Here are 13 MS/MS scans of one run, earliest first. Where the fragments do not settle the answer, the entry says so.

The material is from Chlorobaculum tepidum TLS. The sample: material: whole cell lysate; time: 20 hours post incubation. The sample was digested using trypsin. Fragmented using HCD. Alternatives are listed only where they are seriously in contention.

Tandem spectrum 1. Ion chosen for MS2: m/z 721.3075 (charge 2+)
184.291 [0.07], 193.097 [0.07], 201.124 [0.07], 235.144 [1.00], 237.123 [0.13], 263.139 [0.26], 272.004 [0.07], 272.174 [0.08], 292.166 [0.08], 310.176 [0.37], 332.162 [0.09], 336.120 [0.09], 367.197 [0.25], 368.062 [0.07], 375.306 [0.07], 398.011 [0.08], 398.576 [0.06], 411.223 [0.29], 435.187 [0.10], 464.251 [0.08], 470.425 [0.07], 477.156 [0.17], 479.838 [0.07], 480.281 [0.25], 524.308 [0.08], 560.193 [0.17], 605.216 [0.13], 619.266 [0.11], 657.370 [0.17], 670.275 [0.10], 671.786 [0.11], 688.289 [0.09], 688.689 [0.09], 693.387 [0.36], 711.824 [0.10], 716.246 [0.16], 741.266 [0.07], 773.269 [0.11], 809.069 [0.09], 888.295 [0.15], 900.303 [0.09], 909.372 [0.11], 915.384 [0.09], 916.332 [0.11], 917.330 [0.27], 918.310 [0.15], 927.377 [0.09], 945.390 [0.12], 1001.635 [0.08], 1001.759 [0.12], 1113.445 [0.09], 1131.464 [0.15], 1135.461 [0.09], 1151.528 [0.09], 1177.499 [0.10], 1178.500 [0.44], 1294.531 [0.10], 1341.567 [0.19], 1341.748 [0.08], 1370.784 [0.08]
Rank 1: VYGDEQSDITYK plus an aluminium ion in place of three protons (+23.958 Da), site not determined
Probability: 0.90
Could also be: none
Peak assignments: [(235.144, "a2"), (263.139, "b2"), (292.166, "a3"), (310.176, "y2"), (336.120, "int YGD"), (411.223, "y3"), (435.187, "b4"), (524.308, "y4"), (716.246, "b6"), (900.303, "b8-H2O"), (918.310, "b8")]

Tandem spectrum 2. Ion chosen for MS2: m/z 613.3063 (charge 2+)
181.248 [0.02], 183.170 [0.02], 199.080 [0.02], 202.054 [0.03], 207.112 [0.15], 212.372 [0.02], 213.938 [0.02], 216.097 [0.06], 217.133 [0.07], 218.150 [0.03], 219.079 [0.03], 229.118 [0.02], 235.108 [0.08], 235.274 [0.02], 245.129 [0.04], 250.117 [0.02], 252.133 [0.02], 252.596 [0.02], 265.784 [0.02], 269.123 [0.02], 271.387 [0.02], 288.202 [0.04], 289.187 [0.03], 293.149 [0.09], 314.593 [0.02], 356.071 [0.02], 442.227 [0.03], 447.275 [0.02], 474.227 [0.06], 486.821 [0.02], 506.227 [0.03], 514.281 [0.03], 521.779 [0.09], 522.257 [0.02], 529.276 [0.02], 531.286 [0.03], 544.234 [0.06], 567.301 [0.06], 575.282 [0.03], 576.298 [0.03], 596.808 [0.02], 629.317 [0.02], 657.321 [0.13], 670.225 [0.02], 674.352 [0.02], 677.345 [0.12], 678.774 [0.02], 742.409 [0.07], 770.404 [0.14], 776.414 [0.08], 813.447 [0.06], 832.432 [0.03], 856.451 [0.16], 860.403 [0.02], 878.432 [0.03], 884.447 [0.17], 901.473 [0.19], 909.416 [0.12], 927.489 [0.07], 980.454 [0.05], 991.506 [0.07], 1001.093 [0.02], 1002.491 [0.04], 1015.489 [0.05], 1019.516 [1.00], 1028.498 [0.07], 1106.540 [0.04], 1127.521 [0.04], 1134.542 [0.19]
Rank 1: YASQVTSEAAAK
Probability: 0.90
Could also be: none
Peak assignments: [(207.112, "a2"), (218.150, "y2"), (235.108, "b2"), (289.187, "y3"), (576.298, "y6"), (677.345, "y7"), (776.414, "y8"), (991.506, "y10")]

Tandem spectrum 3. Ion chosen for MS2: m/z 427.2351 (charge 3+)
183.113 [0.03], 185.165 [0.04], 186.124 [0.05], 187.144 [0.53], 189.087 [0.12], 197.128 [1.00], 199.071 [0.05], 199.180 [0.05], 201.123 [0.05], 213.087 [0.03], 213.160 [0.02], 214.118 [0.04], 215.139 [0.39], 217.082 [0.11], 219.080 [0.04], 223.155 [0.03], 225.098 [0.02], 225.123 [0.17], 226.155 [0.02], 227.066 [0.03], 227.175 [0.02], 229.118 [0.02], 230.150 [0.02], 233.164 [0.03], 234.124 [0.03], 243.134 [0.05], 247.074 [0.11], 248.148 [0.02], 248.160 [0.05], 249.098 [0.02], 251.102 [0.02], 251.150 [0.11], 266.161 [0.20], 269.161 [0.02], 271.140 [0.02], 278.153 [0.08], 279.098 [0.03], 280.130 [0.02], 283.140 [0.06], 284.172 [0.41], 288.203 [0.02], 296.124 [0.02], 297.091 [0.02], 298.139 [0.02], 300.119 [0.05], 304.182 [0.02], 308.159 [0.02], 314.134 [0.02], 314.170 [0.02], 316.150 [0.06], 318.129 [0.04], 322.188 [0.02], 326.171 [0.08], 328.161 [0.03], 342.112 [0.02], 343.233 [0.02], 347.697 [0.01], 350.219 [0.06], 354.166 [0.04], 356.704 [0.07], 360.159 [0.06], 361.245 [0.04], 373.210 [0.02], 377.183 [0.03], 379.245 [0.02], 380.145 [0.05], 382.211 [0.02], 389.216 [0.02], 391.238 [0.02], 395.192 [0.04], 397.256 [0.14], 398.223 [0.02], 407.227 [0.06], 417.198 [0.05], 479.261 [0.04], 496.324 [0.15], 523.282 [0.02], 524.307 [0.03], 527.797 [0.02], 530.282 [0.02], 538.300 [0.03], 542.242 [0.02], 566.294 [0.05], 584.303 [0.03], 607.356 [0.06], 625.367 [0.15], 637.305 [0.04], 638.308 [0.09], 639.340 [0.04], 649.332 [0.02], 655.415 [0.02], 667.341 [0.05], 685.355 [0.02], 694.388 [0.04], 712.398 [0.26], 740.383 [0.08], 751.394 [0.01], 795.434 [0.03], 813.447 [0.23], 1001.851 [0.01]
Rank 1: none found

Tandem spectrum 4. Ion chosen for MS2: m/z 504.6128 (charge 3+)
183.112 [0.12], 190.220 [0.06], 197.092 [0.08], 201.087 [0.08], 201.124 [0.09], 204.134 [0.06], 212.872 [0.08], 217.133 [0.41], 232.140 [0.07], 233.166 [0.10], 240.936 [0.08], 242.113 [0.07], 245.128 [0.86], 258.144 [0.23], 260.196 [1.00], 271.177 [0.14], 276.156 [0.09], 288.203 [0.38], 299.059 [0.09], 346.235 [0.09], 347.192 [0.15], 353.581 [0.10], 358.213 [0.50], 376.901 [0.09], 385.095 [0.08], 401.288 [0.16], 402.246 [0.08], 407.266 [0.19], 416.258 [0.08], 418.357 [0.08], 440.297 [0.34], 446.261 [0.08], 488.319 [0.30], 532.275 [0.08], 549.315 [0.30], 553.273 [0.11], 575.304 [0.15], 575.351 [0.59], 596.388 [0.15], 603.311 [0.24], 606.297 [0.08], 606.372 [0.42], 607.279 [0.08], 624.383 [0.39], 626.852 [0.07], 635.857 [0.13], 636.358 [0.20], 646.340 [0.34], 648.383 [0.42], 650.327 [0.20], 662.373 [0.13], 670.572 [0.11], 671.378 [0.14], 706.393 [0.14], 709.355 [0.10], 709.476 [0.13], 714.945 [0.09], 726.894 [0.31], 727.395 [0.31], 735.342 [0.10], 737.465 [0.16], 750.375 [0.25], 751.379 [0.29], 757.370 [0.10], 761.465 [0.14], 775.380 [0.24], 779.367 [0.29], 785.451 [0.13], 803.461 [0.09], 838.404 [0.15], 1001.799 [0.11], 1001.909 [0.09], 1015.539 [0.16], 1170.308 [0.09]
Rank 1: ST[Dehydrated]AVRPDEVSSILR
Probability: 0.50
Could also be: S[Dehydrated]TAVRPDEVSSILR - 0.30; STAVRPD[Dehydrated]EVSSILR - 0.05; something unlisted - 0.15
Peak assignments for the first candidate: [(242.113, "b3"), (271.177, "y2-NH3"), (288.203, "y2"), (401.288, "y3"), (488.319, "y4"), (575.351, "y5"), (626.852, "y11-H2O++"), (635.857, "y11++"), (636.358, "y11++ isotope"), (662.373, "y12-H2O++"), (671.378, "y12++"), (709.355, "b7"), (785.451, "y7-H2O"), (803.461, "y7"), (838.404, "b8"), (1015.539, "y9")]

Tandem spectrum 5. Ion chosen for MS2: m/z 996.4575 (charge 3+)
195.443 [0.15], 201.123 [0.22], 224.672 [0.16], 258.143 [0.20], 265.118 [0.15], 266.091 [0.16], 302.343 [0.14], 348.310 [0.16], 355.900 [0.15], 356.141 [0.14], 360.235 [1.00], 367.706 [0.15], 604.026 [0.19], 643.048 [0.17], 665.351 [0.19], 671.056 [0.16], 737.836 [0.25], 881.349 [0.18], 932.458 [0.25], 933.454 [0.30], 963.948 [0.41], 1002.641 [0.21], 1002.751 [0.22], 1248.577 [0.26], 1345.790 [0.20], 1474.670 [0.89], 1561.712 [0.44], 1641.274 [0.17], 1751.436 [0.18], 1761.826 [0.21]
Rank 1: VGISSADASSTSYTVSPEWEWNSAN[Deamidated]GKR
Probability: 0.60
Could also be: something unlisted - 0.40
Peak assignments: [(201.123, "int IS"), (258.143, "int GIS"), (265.118, "int YT"), (360.235, "y3"), (737.836, "y12++"), (933.454, "y8"), (1248.577, "y10"), (1474.670, "y12"), (1561.712, "y13"), (1761.826, "y15")]

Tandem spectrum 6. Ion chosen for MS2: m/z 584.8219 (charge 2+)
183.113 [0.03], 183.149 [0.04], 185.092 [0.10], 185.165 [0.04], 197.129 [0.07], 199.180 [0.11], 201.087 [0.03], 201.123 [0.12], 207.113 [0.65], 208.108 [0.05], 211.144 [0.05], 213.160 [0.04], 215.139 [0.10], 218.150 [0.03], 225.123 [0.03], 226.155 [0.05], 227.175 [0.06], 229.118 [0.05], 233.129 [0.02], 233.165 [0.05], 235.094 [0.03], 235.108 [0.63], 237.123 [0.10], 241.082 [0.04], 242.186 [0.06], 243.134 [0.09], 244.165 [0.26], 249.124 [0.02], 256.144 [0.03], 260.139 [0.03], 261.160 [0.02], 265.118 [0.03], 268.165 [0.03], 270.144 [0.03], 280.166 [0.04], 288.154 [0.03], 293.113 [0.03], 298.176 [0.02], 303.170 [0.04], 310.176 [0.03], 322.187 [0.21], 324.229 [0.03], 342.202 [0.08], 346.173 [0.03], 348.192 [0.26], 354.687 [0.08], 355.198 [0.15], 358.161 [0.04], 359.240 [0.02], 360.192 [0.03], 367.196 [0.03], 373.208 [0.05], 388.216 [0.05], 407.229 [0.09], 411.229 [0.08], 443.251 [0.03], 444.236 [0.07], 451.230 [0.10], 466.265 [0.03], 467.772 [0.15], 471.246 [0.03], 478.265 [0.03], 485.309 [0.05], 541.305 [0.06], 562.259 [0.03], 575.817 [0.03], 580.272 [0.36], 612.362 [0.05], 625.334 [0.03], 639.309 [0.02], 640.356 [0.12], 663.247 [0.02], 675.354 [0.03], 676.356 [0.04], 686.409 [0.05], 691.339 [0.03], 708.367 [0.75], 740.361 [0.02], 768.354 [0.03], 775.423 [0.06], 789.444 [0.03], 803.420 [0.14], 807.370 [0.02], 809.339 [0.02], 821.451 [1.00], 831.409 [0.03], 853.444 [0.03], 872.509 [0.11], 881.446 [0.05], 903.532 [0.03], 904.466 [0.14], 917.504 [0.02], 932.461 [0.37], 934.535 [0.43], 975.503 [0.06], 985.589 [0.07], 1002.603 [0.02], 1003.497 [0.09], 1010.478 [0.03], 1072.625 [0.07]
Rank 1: SFILKEEFR
Probability: 0.99
Could also be: none
Peak assignments: [(199.180, "int IL-CO"), (207.113, "a2"), (227.175, "int IL"), (233.165, "int FI-CO"), (235.108, "b2"), (242.186, "int LK"), (261.160, "int FI"), (322.187, "y2"), (346.173, "y5-NH3++"), (348.192, "b3"), (354.687, "y5++"), (411.229, "y6++"), (451.230, "y3"), (467.772, "y7++"), (541.305, "y8++"), (562.259, "y4-H2O"), (575.817, "parent-H2O++"), (580.272, "y4"), (691.339, "y5-NH3"), (708.367, "y5"), (821.451, "y6"), (917.504, "y7-NH3"), (934.535, "y7")]

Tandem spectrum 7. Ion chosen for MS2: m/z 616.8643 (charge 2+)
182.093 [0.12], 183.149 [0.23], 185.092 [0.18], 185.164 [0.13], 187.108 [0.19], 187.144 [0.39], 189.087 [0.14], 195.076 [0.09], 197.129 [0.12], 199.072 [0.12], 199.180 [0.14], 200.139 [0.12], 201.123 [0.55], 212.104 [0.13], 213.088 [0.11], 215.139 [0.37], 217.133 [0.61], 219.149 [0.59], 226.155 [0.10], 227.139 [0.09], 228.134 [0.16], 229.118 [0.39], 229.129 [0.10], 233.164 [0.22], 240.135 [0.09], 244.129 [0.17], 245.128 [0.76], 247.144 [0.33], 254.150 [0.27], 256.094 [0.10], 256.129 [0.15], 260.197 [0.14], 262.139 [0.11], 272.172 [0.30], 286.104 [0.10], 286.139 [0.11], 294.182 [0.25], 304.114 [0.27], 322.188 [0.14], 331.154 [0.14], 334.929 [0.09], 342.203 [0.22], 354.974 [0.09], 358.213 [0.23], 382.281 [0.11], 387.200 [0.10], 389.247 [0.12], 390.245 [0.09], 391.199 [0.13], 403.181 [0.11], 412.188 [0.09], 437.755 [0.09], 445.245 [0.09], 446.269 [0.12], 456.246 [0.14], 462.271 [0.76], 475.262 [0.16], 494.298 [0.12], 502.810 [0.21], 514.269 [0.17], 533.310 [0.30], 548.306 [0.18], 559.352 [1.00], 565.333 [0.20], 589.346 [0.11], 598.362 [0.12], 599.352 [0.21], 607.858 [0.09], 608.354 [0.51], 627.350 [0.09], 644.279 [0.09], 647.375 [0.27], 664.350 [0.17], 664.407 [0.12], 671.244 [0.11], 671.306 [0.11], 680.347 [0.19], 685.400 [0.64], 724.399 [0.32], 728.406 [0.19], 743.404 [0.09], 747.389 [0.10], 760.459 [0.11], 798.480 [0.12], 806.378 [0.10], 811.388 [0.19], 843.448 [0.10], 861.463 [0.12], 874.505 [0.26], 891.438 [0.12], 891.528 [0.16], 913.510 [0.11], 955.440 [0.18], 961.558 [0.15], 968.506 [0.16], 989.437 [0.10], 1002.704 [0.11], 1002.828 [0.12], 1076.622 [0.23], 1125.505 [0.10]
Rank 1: DLLNIVHRPR
Probability: 0.99
Could also be: none
Peak assignments: [(201.123, "a2"), (229.118, "b2"), (272.172, "y2"), (342.203, "b3"), (389.247, "y6++"), (437.755, "y7-NH3++"), (446.269, "y7++"), (456.246, "b4"), (494.298, "y8-NH3++"), (502.810, "y8++"), (548.306, "y4-NH3"), (559.352, "y9++"), (565.333, "y4"), (607.858, "parent-H2O++"), (608.354, "parent-NH3++"), (647.375, "y5-NH3"), (664.407, "y5"), (760.459, "y6-NH3"), (874.505, "y7-NH3"), (891.528, "y7"), (961.558, "b8")]

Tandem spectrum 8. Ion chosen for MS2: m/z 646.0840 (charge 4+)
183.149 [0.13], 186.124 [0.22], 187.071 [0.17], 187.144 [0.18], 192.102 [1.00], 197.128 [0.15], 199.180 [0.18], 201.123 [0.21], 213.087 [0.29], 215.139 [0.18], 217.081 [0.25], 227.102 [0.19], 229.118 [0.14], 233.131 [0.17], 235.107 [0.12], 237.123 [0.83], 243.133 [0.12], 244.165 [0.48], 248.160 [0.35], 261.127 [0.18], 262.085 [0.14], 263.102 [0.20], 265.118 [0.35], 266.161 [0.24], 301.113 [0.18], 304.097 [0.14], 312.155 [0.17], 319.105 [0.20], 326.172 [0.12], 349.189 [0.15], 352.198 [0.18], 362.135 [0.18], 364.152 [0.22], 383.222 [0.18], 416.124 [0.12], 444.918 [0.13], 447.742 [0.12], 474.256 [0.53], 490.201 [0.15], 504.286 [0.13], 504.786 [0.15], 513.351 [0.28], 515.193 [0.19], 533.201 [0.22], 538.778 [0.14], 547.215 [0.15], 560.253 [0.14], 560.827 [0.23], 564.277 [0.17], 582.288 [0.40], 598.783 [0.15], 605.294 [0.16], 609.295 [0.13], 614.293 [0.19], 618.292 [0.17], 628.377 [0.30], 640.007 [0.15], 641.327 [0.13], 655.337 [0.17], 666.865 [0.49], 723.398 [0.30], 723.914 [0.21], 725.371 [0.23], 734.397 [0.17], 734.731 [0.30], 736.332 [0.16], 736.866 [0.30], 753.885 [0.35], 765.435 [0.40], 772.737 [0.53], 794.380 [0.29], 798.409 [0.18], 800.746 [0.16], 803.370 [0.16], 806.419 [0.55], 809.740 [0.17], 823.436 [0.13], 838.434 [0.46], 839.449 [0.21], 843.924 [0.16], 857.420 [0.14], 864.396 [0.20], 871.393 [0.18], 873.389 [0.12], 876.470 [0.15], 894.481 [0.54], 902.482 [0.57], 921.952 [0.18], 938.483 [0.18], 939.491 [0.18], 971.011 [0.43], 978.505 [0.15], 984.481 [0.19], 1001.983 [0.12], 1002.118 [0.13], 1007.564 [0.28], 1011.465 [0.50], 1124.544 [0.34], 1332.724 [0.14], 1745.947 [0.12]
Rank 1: YTDFIHKDDLPDLLEHDRLPK picked at isotope +1
Probability: 0.99
Could also be: none
Peak assignments: [(237.123, "a2"), (244.165, "y2"), (265.118, "b2"), (326.172, "int DLP"), (362.135, "b3-H2O"), (364.152, "int TDF"), (383.222, "y6++"), (447.742, "y7++"), (504.286, "y8++"), (504.786, "y8++ isotope"), (513.351, "y4"), (560.827, "y9++"), (628.377, "y5"), (641.327, "parent-H2O++++"), (666.865, "y11++"), (734.397, "y18+++"), (734.731, "y18+++ isotope"), (765.435, "y6"), (772.737, "y19+++"), (806.419, "y20+++"), (838.434, "y14++"), (843.924, "b14++"), (876.470, "y7-H2O"), (894.481, "y7"), (902.482, "y15++"), (971.011, "y16++"), (1007.564, "y8"), (1332.724, "y11")]

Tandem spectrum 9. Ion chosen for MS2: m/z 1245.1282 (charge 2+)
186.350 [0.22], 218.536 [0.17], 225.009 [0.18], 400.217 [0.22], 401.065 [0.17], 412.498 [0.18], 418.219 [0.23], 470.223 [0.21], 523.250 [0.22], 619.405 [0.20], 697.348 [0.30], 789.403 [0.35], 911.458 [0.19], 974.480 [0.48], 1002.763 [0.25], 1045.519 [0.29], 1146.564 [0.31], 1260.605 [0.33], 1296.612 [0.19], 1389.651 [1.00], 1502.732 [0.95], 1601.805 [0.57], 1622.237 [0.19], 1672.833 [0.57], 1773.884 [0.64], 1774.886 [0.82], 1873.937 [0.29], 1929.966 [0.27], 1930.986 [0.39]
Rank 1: SLDATAGVTAVIENTAGQGSNLGWR picked at isotope +1
Probability: 0.99
Could also be: none
Peak assignments: [(418.219, "y3"), (470.223, "b5-H2O"), (697.348, "b8-H2O"), (789.403, "y7"), (974.480, "y9"), (1045.519, "y10"), (1146.564, "y11"), (1260.605, "y12"), (1389.651, "y13"), (1502.732, "y14"), (1601.805, "y15"), (1672.833, "y16"), (1773.884, "y17"), (1774.886, "y17 isotope"), (1929.966, "y19")]

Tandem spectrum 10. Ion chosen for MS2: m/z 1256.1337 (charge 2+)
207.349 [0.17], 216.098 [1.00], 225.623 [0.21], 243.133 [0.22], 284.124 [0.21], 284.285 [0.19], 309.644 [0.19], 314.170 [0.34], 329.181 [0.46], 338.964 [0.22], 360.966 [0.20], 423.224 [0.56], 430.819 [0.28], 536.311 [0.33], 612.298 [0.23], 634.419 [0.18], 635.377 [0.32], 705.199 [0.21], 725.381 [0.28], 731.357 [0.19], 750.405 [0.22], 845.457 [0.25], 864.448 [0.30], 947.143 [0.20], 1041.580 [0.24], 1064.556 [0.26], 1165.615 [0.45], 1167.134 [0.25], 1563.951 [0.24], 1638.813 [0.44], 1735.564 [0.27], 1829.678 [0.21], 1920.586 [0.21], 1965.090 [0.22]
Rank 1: SQLEATLESGESLTSLNDVIFEK picked at isotope +1
Probability: 0.90
Could also be: none
Peak assignments: [(216.098, "b2"), (243.133, "int LE"), (314.170, "int LEA"), (329.181, "b3"), (423.224, "y3"), (536.311, "y4"), (612.298, "b6-H2O"), (635.377, "y5"), (725.381, "b7-H2O"), (750.405, "y6"), (864.448, "y7"), (1064.556, "y9"), (1165.615, "y10"), (1638.813, "y15")]

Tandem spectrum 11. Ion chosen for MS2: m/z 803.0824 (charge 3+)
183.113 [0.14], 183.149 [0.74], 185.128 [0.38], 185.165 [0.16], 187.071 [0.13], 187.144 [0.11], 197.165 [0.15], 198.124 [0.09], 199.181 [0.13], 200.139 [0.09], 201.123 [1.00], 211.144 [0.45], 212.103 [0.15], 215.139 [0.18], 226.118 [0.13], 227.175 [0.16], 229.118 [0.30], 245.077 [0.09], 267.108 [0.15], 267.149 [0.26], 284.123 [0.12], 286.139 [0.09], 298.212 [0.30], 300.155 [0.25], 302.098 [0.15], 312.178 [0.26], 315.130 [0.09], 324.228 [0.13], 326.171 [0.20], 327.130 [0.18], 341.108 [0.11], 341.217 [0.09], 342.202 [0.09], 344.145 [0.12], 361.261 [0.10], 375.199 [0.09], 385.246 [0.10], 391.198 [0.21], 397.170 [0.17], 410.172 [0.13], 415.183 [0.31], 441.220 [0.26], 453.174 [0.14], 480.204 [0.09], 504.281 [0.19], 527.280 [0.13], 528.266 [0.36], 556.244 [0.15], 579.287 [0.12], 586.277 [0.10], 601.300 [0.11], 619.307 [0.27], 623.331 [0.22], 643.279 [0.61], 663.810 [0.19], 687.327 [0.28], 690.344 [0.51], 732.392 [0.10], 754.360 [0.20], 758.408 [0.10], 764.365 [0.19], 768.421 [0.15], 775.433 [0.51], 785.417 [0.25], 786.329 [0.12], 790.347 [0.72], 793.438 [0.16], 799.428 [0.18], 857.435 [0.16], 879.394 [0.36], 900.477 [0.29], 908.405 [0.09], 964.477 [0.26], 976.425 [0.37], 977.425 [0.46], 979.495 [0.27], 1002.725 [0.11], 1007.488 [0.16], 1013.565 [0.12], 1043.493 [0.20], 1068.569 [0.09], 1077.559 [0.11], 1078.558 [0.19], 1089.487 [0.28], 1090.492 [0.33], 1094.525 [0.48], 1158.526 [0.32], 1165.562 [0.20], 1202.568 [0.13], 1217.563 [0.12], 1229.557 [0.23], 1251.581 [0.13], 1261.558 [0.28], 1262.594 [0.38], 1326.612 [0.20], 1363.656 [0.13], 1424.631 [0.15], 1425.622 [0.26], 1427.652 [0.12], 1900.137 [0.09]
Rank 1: AILVGDAAGLVTPAN[Deamidated]GEGIFFAM[Oxidation]R
Probability: 0.90
Could also be: none
Peak assignments: [(185.128, "b2"), (298.212, "b3"), (623.331, "y5-CH4SO"), (663.810, "y12++"), (687.327, "y5"), (768.421, "b9"), (793.438, "y7-CH4SO"), (857.435, "y7"), (979.495, "y9-CH4SO"), (1043.493, "y9"), (1094.525, "y10-CH4SO"), (1158.526, "y10"), (1165.562, "y11-CH4SO"), (1229.557, "y11"), (1326.612, "y12"), (1363.656, "y13-CH4SO"), (1427.652, "y13")]

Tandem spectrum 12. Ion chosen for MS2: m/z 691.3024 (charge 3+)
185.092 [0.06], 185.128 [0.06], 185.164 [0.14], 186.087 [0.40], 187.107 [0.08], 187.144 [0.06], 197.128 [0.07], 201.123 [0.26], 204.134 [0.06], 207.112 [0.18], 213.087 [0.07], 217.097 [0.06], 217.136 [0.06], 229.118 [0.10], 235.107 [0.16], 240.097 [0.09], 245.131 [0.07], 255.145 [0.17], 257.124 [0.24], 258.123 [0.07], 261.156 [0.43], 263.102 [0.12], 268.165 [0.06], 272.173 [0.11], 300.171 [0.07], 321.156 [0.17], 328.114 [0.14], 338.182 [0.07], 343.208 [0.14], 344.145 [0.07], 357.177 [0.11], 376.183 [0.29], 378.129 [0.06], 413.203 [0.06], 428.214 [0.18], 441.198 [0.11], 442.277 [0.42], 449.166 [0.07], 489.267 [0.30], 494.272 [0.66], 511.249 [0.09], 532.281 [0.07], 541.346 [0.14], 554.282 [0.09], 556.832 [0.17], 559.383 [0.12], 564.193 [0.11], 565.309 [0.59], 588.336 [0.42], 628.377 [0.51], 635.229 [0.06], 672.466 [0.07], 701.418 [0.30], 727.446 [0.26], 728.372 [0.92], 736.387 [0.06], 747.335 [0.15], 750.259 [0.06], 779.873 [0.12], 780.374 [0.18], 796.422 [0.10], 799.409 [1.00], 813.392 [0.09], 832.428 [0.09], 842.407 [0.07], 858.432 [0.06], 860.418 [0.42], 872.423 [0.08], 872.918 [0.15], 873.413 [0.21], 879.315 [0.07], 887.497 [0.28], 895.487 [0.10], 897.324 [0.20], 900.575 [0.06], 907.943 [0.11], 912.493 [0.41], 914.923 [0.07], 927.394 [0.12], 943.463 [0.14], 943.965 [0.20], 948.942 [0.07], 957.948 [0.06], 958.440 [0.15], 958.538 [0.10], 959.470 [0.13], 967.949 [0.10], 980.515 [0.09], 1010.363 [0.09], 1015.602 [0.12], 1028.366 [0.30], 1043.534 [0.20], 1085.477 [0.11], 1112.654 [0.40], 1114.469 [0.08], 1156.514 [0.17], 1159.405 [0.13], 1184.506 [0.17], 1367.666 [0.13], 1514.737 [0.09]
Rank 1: FDDGEFDAMMLAYAGVYR picked at isotope +1
Probability: 0.99
Could also be: none
Peak assignments: [(235.107, "a2"), (263.102, "b2"), (321.156, "y2-NH3"), (338.182, "y2"), (378.129, "b3"), (449.166, "int DGEF"), (494.272, "y4"), (564.193, "b5"), (565.309, "y5"), (728.372, "y6"), (799.409, "y7"), (879.315, "b8-H2O"), (897.324, "b8"), (912.493, "y8"), (1010.363, "b9-H2O"), (1028.366, "b9"), (1043.534, "y9"), (1159.405, "b10")]

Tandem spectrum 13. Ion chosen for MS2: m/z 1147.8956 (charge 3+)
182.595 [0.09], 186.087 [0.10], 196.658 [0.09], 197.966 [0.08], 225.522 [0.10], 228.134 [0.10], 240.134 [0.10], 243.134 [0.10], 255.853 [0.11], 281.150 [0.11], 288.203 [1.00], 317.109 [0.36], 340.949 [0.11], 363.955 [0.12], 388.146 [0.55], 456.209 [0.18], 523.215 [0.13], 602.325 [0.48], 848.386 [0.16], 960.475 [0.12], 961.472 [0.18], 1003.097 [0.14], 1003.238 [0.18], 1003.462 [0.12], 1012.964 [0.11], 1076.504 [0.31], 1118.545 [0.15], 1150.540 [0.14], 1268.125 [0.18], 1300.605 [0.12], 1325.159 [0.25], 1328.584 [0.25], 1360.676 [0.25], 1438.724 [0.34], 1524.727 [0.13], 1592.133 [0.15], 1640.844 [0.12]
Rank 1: SDNALGVALGIEVLHNFTLM[Oxidation]HDDIMDQADLR picked at isotope +2
Probability: 0.85
Could also be: something unlisted - 0.15
Peak assignments: [(186.087, "int NA"), (228.134, "int GVA"), (243.134, "int IE"), (288.203, "y2"), (317.109, "b3"), (388.146, "b4"), (602.325, "y5"), (848.386, "y7"), (961.472, "y8"), (1076.504, "y9"), (1118.545, "y19-CH4SO++"), (1150.540, "y19++"), (1328.584, "y11")]